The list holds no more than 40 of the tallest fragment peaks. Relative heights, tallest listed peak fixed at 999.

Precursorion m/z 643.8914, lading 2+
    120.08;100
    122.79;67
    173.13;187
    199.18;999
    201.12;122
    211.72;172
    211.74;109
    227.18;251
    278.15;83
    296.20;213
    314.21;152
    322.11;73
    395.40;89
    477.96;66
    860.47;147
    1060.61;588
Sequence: IISILDQLLMK - 0.90
Calculated mass: 1285.7679 Da
Mass error: +0.2 ppm
Intensity explained: 76%
Bonds covered: 3 of 10
Protein's organism: Bacillus subtilis
Precursor neutral mass: 1285.768 Da
Order taken from the database: I4-L9, M10-K11
Assignments:
- internal-IS-28, 173.13
- a2, 199.18
- internal-IS, 201.12
- b2, 227.18
- y2, 278.15
- b3-18, 296.20
- b3, 314.21
- y9, 1060.61

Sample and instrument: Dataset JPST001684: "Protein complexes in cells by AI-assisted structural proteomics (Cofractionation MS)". The sample is from Bacillus subtilis subsp. subtilis str. 168. Recorded for this sample: strain: 168. Digestion was done with trypsin. The mass spectrometer used for acquisition was Q Exactive.